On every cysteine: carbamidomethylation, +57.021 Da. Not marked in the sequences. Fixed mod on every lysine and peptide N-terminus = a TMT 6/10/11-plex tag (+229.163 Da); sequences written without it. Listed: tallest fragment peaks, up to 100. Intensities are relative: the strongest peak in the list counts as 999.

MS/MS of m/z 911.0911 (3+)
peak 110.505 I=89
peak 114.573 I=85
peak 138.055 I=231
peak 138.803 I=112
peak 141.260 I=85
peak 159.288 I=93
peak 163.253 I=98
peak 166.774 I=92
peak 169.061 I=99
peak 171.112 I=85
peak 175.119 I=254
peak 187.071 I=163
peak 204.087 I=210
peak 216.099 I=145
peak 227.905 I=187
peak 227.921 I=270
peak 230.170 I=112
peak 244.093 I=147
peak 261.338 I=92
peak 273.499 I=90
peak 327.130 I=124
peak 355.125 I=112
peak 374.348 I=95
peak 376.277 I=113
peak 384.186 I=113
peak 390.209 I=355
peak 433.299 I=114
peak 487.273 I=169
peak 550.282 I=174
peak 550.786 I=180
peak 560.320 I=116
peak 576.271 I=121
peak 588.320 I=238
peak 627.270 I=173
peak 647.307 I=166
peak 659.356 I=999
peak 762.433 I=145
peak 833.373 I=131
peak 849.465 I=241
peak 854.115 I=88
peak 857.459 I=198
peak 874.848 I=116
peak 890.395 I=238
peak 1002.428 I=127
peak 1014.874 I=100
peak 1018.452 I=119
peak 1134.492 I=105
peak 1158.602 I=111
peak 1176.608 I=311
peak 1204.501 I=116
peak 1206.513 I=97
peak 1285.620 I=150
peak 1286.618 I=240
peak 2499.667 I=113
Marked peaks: 175.119 y_1 +R, 390.209 y_3 +SQ, 576.271 y_5 +AD, 647.307 y_6 +A, 833.373 y_8 +GE, 890.395 y_9 +G, 1018.452 y_10 +Q, 487.273 b_2 +EQ, 588.320 b_3 +T, 659.356 b_4 +A, 857.459 b_6 +PT, 1285.620 b_11, 560.320 a_3, 244.093 int GAD, 384.186 int PTGQ, 230.170 whole tag
Call: EQTAPTGQGADIEADQGGEAADSQR (prob. 0.99)
Mods: only the fixed ones
Theoretical neutral mass: 2730.2532 Da
Precursor mass error: -0.6 ppm
Bonds covered: 12 of 24
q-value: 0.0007
Protein match: Coiled-coil domain-containing protein 8 (CCDC8, Q9H0W5)
Species: Homo sapiens
Precursor neutral mass: 2730.251 Da
Stretches of unproven order: E1-Q2, P5-T6, G7-D11, I12-D15, G18-E19, A21-D22, S23-Q24

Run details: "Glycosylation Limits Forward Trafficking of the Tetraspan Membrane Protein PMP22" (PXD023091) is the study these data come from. Sample from Homo sapiens. Protein digestion was performed with trypsin. The method of fragmentation was HCD.